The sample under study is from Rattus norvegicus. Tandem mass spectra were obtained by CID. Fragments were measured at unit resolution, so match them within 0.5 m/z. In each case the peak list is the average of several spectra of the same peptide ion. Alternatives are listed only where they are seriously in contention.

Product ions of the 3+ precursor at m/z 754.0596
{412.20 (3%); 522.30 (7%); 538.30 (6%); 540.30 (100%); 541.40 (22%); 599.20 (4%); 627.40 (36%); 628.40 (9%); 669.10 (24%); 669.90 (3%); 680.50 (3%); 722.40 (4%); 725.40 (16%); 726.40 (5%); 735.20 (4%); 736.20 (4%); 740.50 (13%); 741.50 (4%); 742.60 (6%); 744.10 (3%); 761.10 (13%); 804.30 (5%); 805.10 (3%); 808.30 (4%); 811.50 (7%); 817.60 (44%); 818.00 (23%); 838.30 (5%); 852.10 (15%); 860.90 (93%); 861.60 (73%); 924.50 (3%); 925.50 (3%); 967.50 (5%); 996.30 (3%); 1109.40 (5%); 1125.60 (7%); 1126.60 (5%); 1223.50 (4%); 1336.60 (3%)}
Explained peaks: 540.30 (y5), 860.90 (b18^2), 817.60 (b17^2), 627.40 (y6), 669.10 (b14^2), 541.40 (y5+i), 725.40 (b15^2), 852.10 (b18-H2O^2), 740.50 (y7), 761.10 (b16^2), 628.40 (y6+i), 811.50 (y8), 522.30 (y5-H2O), 1109.40 (b12), 741.50 (y7+i), 1223.50 (b13), 722.40 (y7-H2O), 996.30 (b11), 925.50 (b10), 1336.60 (b14), 924.50 (y9)
Top hit: GFGGAM[+15.9949]TDATALNILALSPPAQK
How sure: 0.90
Chemical formula: C99H162N26O32S | Intensity explained: 71% | Bond coverage: 9 of 22 | Residues the ladder does not order: G1-T10, P19-K23